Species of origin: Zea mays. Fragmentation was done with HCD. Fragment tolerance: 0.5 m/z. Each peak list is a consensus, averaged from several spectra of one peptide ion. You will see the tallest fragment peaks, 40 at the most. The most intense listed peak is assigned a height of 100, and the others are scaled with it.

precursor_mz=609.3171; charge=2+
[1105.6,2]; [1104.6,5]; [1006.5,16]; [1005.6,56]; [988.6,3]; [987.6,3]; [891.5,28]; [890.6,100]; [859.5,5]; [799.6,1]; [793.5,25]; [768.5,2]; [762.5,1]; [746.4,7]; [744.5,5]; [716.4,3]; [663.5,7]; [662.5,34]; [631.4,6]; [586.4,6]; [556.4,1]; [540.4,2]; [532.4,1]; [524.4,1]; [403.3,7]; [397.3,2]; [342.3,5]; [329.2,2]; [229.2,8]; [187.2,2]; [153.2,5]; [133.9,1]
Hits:
#1 LVDPMLEC(+57.02)LK (secure)
Mods: carbamidomethylation on C8
Elemental formula: C53H92N12O16S2
Theoretical neutral mass: 1216.6196 Da
Matched intensity: 81%
Bond coverage: 5 of 9
From protein: Phenylalanine/tyrosine ammonia-lyase (PAL1, Q8VXG7)
Residues: 682-691
Species: Zea mays
Order not fixed by the main ion series: L6-K10
What each peak is: y3-NH3 at 403.3; y4-NH3 at 532.4; b5 at 556.4; y5 at 662.5; y5 isotope at 663.5; y6 at 793.5; y7 at 890.6; y7 isotope at 891.5; y8-H2O at 987.6; y8 at 1005.6; y8 isotope at 1006.5; y9 at 1104.6; y9 isotope at 1105.6